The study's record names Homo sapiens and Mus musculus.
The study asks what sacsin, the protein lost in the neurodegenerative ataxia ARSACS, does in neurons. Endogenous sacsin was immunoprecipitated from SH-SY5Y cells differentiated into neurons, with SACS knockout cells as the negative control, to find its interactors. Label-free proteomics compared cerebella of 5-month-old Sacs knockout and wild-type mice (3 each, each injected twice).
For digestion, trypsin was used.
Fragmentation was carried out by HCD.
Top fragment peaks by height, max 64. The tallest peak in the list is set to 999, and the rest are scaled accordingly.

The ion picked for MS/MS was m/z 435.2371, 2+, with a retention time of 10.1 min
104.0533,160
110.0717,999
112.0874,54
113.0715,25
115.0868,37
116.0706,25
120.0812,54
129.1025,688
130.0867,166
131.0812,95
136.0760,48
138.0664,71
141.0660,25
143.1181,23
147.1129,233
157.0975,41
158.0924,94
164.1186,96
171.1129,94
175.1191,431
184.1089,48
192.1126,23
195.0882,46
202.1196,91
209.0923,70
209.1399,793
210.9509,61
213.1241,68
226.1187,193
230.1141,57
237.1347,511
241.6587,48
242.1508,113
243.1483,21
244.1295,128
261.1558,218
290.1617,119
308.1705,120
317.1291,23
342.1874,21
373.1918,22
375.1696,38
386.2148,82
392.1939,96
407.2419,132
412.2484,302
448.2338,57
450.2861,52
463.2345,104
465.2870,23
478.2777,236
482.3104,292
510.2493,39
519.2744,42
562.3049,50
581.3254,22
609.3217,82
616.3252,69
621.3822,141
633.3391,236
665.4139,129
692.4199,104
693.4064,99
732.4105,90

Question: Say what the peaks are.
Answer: 147.1129: y(1) +K, 261.1558: y(2) +N, 392.1939: y(3) +M, 463.2345: y(4) +A, 562.3049: y(5) +V, 633.3391: y(6) +A, 732.4105: y(7) +V, 237.1347: b(2) +HV, 308.1705: b(3) +A, 407.2419: b(4) +V, 478.2777: b(5) +A, 609.3217: b(6) +M, 129.1025: y(1)-H2O, 130.0867: y(1)-NH3, 244.1295: y(2)-NH3, 375.1696: y(3)-NH3, 290.1617: b(3)-H2O, 209.1399: a(2), 450.2861: a(5), 581.3254: a(6), 143.1181: internal VA-CO, 171.1129: internal VA, 242.1508: internal AVA, 317.1291: internal AMN, 373.1918: internal AVAM, 104.0533: imm M, 110.0717: imm H

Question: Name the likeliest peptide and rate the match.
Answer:
1) HVAVAMNK | 99%